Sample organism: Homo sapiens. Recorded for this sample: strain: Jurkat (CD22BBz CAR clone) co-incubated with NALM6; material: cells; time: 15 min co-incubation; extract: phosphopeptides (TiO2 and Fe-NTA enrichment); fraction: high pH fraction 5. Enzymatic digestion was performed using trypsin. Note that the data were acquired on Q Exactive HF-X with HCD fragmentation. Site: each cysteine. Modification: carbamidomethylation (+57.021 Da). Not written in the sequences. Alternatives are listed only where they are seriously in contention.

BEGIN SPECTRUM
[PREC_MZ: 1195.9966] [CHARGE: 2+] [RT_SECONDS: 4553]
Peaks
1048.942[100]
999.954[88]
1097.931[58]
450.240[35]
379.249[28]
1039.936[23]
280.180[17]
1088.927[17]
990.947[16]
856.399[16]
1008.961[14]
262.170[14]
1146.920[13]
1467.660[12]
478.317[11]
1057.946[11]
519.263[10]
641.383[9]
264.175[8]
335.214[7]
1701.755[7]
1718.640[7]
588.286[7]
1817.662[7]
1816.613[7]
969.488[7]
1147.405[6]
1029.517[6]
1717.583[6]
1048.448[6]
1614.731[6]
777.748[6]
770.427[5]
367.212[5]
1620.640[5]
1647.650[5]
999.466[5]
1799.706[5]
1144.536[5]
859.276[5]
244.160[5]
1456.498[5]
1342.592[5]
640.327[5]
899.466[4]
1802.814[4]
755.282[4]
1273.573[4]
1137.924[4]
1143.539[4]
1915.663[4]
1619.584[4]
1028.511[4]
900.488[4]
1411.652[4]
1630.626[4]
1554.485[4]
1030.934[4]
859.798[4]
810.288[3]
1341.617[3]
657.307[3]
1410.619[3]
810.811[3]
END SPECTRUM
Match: SSTSGATSFGS(ph)NEEISECLSEK(+4), probability 95%
Mods: phosphorylation on S11 and a SILAC label on K22
Theoretical neutral mass: 2389.9771 Da
Precursor mass error: +0.7 ppm
Backbone bonds with an ion: 6 of 21
Peak annotations:
280.18,y2
367.21,y3
640.33,y5
856.40,y7
969.49,y8
1341.62,y11
262.17,y2-H2O
1410.62,y12-H3PO4
1467.66,y13-H3PO4
1614.73,y14-H3PO4
1701.76,y15-H3PO4
1802.81,y16-H3PO4
1147.41,b12-NH3